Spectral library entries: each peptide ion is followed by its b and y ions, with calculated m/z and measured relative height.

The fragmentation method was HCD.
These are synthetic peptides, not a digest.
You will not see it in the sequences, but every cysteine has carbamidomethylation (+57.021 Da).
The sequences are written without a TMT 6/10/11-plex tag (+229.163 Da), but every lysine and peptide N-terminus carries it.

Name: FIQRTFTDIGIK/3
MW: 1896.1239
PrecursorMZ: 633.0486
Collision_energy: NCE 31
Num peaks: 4
546.381 25 y3+
618.381 25 b3+
619.840 100 b8++
659.465 50 y4+

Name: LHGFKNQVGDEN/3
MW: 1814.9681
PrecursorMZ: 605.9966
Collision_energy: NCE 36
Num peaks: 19
133.061 57 y1+
240.660 26 b2++
262.103 8 y2+
269.171 20 b3++
342.705 9 b4++
343.254 43 b1+
377.130 3 y3+
434.152 5 y4+
480.313 40 b2+
521.334 46 b5++
533.220 5 y5+
537.335 17 b3+
578.356 66 b6++
642.385 100 b7++
684.403 5 b4+
691.919 22 b8++
720.430 12 b9++
777.943 48 b10++
842.465 11 b11++

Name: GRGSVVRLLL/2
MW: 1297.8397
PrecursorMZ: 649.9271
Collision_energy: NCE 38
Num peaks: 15
132.102 7 y1+
245.186 17 y2+
287.192 5 b1+
343.711 3 b5++
393.245 7 b6++
443.293 19 b2+
471.296 100 b7++
506.835 18 y9++
527.838 29 b8++
584.380 71 b9++
686.415 6 b5+
785.483 9 b6+
799.540 6 y7+
856.561 27 y8+
1012.663 3 y9+